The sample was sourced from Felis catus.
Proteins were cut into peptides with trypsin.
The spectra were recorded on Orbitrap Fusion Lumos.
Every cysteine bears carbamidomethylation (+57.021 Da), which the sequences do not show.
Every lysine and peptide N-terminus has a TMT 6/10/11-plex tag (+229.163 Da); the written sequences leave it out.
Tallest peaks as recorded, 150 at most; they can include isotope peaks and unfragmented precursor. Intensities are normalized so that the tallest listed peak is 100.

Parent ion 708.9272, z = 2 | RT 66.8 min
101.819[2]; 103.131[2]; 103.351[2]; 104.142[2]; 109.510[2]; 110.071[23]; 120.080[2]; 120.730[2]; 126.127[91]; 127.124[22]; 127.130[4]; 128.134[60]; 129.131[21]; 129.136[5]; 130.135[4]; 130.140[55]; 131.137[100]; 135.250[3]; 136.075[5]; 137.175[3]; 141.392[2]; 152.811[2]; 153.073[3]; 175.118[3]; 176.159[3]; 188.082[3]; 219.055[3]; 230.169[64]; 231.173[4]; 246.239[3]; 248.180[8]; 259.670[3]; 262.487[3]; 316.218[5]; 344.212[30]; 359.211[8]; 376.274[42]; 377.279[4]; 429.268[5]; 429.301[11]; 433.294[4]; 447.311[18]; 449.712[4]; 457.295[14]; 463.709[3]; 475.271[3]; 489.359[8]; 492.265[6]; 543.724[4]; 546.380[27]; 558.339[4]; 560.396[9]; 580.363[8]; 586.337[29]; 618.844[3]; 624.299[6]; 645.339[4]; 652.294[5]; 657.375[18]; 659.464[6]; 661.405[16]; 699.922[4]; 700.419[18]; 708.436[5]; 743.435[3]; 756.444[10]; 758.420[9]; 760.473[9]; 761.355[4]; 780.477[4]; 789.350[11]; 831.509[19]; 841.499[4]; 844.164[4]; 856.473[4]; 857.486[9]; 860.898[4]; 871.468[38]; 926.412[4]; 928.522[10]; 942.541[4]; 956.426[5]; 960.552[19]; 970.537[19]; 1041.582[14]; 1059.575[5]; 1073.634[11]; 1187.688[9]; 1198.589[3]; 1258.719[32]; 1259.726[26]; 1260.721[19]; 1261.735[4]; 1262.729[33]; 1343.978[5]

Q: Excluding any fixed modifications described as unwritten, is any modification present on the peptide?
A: No, nothing to report.

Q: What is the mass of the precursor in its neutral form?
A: Result 1415.840 Da; calc: (m/z − 1.00728) × 2.

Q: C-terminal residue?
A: Lysine, written K.

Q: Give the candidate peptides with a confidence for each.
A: NIEAVDVAK (99%)

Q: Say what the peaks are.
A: 376.27 (y1), 447.31 (y2), 546.38 (y3), 661.41 (y4), 760.47 (y5), 831.51 (y6), 960.55 (y7), 1073.63 (y8), 344.21 (b1), 457.30 (b2), 586.34 (b3), 657.38 (b4), 756.44 (b5), 871.47 (b6), 970.54 (b7), 1041.58 (b8), 942.54 (y7-H2O), 316.22 (a1), 429.30 (a2), 558.34 (a3), 699.92 (p-H2O 2+), 230.17 (whole tag), 126.13 (reporter), 127.12 (reporter), 127.13 (reporter), 128.13 (reporter), 129.13 (reporter), 129.14 (reporter), 130.14 (reporter), 130.14 (reporter), 131.14 (reporter), 231.17 (whole tag M+1), 377.28 (y1 M+1)